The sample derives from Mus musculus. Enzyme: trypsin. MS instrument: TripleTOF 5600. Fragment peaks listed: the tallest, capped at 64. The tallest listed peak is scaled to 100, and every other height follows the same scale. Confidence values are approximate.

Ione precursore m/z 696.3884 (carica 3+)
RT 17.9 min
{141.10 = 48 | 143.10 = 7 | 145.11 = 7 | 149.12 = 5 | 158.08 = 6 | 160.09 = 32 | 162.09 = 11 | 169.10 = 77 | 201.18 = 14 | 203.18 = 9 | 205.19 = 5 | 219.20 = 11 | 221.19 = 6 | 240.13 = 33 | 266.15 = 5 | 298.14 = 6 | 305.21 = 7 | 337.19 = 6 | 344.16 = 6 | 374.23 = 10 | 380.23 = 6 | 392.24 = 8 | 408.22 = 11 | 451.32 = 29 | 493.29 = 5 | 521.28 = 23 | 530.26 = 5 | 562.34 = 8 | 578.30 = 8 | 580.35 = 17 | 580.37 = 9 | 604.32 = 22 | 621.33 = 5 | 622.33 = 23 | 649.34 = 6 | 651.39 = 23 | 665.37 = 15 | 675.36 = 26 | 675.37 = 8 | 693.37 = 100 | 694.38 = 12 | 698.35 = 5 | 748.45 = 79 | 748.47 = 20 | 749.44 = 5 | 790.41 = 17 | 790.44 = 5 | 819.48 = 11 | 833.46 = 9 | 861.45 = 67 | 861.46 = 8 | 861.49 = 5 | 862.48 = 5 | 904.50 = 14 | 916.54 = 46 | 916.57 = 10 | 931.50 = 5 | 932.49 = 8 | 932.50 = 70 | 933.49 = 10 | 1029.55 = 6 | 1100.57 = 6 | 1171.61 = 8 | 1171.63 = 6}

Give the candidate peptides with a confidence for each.
(itraq8)-SETAPAAPAAPAPAEK(itraq8), 99%

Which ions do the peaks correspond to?
693.37  b4
748.45  y4
169.10  int AP
932.50  b7
141.10  int AP-CO
916.54  y6
240.13  int APA
451.32  y1
675.36  b4-H2O
651.39  y3
521.28  b2
622.33  b3
604.32  b3-H2O
790.41  b5
580.35  y2
665.37  a4
904.50  a7
408.22  int PAAPA
819.48  y5
833.46  a6
861.46  b6
392.24  b1
562.34  y2-H2O
1100.57  b9
337.19  int PAAP
1171.63  b10
1029.55  b8
493.29  a2
266.15  int PAP